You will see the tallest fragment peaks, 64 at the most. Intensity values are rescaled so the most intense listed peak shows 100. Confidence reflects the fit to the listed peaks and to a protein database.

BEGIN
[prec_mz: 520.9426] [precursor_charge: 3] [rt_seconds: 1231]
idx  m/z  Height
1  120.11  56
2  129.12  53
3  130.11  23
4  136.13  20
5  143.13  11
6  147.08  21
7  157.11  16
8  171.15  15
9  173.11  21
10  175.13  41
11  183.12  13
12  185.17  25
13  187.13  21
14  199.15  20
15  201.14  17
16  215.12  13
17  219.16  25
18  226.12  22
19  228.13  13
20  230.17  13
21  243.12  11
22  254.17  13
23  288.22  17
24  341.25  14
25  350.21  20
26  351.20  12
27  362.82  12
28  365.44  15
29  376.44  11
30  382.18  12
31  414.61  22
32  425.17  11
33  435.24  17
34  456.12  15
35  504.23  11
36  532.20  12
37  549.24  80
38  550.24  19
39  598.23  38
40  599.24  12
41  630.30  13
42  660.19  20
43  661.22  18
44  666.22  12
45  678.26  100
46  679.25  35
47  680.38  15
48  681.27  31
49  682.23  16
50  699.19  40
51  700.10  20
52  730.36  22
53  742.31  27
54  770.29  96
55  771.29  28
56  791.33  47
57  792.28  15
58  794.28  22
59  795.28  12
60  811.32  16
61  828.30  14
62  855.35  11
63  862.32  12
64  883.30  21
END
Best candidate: RPQTDTALENFIR - 99%
Modifications: none
Error: +0.2 ppm
Backbone bonds with an ion: 10 of 12
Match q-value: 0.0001
Neutral mass: 1559.806 Da
Ion assignments: {"immonium F": 120.11, "a1": 129.12, "y1": 175.13, "a2": 226.12, "b2": 254.17, "y2": 288.22, "b6-H2O++": 341.25, "b6++": 350.21, "b3": 382.18, "y3": 435.24, "y4-NH3": 532.20, "y4": 549.24, "y4 isotope": 550.24, "b5": 598.23, "b5 isotope": 599.24, "y5": 678.26, "y5 isotope": 679.25, "b6-H2O": 681.27, "b6-H2O isotope": 682.23, "b6": 699.19, "b6 isotope": 700.10, "b7": 770.29, "b7 isotope": 771.29, "y6": 791.33, "y6 isotope": 792.28, "y7": 862.32, "b8": 883.30}

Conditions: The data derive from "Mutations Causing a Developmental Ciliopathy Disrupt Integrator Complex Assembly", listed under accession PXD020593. Species in the dataset: Drosophila melanogaster and Homo sapiens. Conditions of this sample: strain: S2. Enzymatic digestion was performed using trypsin. The experiment used Orbitrap Fusion as its mass spectrometer. Fragment m/z values are accurate only to about 0.5.